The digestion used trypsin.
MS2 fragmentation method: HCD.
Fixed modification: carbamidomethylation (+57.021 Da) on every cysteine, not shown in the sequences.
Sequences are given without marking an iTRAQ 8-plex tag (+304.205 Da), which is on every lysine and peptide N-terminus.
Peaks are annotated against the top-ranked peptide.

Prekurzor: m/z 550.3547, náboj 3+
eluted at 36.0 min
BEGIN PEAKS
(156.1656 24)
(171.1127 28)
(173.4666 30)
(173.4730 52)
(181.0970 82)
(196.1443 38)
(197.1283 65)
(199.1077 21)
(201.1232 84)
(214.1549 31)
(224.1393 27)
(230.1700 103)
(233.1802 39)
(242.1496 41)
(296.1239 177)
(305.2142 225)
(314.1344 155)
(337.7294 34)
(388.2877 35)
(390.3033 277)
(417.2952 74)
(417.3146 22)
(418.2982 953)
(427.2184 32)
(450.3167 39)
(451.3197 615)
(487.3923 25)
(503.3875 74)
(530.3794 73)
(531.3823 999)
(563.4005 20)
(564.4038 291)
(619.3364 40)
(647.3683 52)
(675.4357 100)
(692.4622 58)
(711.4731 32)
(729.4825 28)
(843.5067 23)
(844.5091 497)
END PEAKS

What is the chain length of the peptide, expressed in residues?
9 amino acid residues.

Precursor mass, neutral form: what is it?
Evaluating 3 × (m/z − 1.00728) gives 1648.042 Da.

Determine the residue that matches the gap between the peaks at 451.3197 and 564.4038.
The interval measures 113.0841 and matches leucine or isoleucine (L/I), residue mass 113.0841.

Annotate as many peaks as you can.
int(PT-CO) 171.1127
int(PT-H2O) 181.0970
int(PT) 199.1077
int(IQ-CO) 214.1549
int(IQ) 242.1496
int(PTD-H2O) 296.1239
tag ion 305.2142
int(PTD) 314.1344
a1+ 390.3033
b1+ 418.2982
int(LPTD) 427.2184
y1+ 451.3197
a2+ 503.3875
b2+ 531.3823
y2+ 564.4038
y3-NH3+ 675.4357
y3+ 692.4622
b4-H2O+ 711.4731
b4+ 729.4825
b5+ 844.5091

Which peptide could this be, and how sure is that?
ILPTDIQLK
Probability correct: 99%
Competing matches: none found